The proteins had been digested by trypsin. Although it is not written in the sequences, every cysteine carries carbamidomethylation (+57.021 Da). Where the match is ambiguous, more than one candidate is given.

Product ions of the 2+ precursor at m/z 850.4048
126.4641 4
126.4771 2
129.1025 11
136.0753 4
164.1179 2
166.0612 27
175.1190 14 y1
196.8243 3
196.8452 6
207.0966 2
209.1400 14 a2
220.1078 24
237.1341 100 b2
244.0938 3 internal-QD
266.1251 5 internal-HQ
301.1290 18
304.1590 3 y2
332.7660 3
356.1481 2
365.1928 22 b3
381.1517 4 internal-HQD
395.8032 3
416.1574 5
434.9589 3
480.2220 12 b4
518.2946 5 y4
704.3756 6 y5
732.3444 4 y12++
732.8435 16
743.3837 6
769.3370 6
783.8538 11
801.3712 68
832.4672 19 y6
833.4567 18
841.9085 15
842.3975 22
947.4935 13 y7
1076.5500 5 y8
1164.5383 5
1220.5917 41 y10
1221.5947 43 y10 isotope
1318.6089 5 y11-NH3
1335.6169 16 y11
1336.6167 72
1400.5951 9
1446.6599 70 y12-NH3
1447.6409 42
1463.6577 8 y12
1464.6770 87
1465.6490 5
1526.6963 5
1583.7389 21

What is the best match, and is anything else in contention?
VHQDGSEDKWTLER [0.99]

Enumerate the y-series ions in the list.
y1, y2, y4, y5, y6, y7, y8, y10, y11 and y12.

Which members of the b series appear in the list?
b2, b3 and b4.

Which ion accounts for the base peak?
It is b2 at m/z 237.1341: the first 2 residues (VH), charge 1+.